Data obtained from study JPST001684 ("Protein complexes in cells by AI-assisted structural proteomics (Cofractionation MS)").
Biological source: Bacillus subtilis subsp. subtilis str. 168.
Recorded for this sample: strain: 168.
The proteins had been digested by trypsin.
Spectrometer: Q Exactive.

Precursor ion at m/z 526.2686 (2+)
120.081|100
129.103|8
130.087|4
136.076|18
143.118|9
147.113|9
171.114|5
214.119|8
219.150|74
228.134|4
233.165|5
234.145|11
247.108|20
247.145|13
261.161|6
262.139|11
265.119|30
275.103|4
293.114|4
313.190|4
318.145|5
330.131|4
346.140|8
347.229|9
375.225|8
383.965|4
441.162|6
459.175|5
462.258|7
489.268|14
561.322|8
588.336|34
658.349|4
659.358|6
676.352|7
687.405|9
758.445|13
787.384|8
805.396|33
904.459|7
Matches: {"FVEDVDLSK": "very strong, 99%"}
Chemical formula: C47H74N10O17; Share of listed intensity explained: 56%; Species: Bacillus subtilis; Order not shown by the fragments: none
Labelled peaks:
120.08 imm F
129.10 y1-H2O
130.09 y1-NH3
147.11 y1
219.15 a2
234.15 y2
247.15 b2
330.13 DVD internal
347.23 y3
459.18 EDVD internal
462.26 y4
561.32 y5
676.35 y6
787.38 y7-H2O
805.40 y7
904.46 y8